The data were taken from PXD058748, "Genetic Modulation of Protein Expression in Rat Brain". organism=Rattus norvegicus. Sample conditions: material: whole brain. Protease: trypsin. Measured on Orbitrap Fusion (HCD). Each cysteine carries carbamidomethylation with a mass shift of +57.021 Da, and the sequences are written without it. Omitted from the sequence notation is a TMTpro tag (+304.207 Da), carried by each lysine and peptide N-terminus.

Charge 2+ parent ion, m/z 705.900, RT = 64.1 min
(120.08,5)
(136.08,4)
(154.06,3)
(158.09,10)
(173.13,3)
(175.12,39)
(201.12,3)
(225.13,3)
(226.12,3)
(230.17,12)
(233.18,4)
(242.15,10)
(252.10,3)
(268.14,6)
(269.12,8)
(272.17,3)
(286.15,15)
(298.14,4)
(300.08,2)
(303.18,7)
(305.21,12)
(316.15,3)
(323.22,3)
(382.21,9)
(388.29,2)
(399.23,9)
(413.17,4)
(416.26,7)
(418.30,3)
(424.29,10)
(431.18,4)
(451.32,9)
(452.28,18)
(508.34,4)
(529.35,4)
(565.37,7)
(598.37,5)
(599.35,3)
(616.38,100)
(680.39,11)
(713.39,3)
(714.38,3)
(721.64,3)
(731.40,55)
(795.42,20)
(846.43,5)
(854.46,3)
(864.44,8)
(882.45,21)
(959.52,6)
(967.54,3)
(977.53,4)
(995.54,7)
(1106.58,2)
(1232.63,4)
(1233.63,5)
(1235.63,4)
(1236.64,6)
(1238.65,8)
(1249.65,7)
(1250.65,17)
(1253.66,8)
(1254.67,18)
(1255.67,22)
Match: FLDDSILQR
Match probability: 99%
Modifications: only the fixed ones; Elemental formula: C57[13C]7H104N14[15N]2O19; Theoretical neutral mass: 1409.7839 Da; Matched intensity: 69%; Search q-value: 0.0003; Protein match: Sacsin (Sacs, D4A1D3); Position in protein: 2003-2011; Protein's organism: Rattus norvegicus; Observed mass: 1409.785 Da
Identified fragments: 175.12: y1; 303.18: y2; 416.26: y3; 529.35: y4; 616.38: y5; 731.40: y6; 846.43: y7; 959.52: y8; 452.28: b1; 565.37: b2; 680.39: b3; 795.42: b4; 882.45: b5; 995.54: b6; 158.09: y1-NH3; 286.15: y2-NH3; 399.23: y3-NH3; 598.37: y5-H2O; 599.35: y5-NH3; 713.39: y6-H2O; 714.38: y6-NH3; 864.44: b5-H2O; 977.53: b6-H2O; 424.29: a1; 854.46: a5; 967.54: a6; 173.13: internal SI-CO; 201.12: internal SI; 242.15: internal LQ; 298.14: internal DSI-H2O; 316.15: internal DSI; 431.18: internal LDDS; 120.08: Imm-F; 305.21: intact tag